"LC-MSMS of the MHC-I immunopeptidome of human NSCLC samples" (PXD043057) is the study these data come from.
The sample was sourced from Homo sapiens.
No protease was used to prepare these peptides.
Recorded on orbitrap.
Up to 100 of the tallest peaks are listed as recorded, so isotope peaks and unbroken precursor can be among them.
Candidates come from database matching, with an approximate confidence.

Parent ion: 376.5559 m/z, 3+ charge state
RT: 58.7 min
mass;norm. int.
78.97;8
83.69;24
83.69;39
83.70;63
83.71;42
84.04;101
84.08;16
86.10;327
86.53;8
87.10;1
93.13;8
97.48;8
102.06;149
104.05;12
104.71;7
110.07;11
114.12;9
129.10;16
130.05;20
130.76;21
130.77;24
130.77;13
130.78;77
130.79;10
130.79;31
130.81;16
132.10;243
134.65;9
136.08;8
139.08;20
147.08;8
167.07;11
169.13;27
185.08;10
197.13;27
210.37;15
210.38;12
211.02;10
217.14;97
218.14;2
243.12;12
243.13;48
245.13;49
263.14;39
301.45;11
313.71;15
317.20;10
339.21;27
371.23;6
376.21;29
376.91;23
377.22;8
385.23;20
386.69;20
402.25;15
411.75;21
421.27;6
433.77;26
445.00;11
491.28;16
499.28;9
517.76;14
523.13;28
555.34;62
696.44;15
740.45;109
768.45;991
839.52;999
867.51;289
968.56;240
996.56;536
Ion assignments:
| m/z | ion |
|---|---|
| 84.04 | Imm-E-H2O |
| 86.10 | Imm-L/I |
| 87.10 | Imm-L/I isotope |
| 102.06 | a1 |
| 132.10 | y1 |
| 243.13 | b2 |
| 740.45 | a6 |
| 768.45 | b6 |
| 839.52 | a7 |
| 867.51 | b7 |
| 968.56 | a8 |
| 996.56 | b8 |
Candidate sequences:
1) ELVRRNVEL | 0.85
PTMs: none; Calculated monoisotopic mass: 1126.6459 Da; Matched intensity: 77%; Bond coverage: 4 of 8; Protein: Condensin-2 complex subunit H2 (NCAPH2, Q6IBW4); Residues: 469-477; Observed mass: 1126.646 Da; Order not shown by the fragments: E1-L2, V3-N6